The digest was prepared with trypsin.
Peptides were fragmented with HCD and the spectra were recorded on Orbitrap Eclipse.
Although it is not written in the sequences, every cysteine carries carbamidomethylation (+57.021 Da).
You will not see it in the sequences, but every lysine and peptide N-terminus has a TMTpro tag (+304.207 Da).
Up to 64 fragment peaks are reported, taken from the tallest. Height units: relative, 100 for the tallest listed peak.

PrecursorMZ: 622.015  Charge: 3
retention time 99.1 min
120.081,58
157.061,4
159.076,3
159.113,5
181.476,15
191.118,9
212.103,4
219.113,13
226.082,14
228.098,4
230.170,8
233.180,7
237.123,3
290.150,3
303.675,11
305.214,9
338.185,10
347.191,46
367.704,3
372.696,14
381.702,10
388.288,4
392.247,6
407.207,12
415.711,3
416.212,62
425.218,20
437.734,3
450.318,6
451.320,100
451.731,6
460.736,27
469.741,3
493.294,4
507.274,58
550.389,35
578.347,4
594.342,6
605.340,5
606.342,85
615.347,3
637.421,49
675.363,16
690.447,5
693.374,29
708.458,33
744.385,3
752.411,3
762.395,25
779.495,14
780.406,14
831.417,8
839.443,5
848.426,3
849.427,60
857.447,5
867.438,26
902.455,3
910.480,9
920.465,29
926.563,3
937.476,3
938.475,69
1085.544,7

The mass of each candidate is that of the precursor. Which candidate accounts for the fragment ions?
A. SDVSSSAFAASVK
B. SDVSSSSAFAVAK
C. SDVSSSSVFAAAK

Best fit: A

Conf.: very high
Ion assignments: 451.320 = y1, 606.342 = b3, 938.475 = b7, 849.427 = b6-H2O, 120.081 = immonium F, 507.274 = b2, 637.421 = y3, 550.389 = y2, 708.458 = y4, 920.465 = b7-H2O, 693.374 = b4, 867.438 = b6, 762.395 = b5-H2O, 675.363 = b4-H2O, 779.495 = y5, 780.406 = b5, 219.113 = internal AF, 910.480 = a7, 191.118 = internal AF-CO, 305.214 = intact tag, 1085.544 = b8, 392.247 = b1, 839.443 = a6, 690.447 = y4-H2O, 578.347 = a3, 926.563 = y6, 290.150 = internal AFA, 752.411 = a5, 159.076 = internal SA